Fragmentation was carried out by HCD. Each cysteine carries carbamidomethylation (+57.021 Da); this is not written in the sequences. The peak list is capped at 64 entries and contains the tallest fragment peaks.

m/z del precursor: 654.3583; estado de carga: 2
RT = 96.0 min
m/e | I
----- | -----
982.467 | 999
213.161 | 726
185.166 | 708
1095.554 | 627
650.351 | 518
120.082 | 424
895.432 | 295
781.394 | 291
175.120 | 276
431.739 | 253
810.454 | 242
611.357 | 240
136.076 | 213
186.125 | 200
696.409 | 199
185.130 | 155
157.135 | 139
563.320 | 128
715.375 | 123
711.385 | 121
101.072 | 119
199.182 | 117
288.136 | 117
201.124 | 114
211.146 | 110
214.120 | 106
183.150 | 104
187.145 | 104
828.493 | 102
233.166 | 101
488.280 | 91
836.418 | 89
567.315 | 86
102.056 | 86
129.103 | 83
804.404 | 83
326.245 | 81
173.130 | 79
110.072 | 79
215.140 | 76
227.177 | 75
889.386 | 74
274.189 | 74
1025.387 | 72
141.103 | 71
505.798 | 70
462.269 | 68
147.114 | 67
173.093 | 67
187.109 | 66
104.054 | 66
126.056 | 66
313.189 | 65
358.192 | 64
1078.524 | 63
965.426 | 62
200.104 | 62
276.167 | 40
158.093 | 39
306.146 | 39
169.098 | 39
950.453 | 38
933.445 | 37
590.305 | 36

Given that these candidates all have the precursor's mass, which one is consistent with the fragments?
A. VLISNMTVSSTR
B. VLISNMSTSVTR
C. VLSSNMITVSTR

VLISNMSTSVTR (B).

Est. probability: 99%
Ions assigned: {"imm(M)": 104.054, "y1-NH3+": 158.093, "int(SV-H2O)": 169.098, "int(IS-CO)": 173.130, "y1+": 175.120, "a2+": 185.166, "int(SV)": 187.109, "int(LI-CO)": 199.182, "int(IS)": 201.124, "b2+": 213.161, "int(LI)": 227.177, "y2+": 276.167, "b3+": 326.245, "y4+": 462.269, "y5+": 563.320, "y6+": 650.351, "y7+": 781.394, "y8+": 895.432, "y9+": 982.467, "y10-NH3+": 1078.524, "y10+": 1095.554}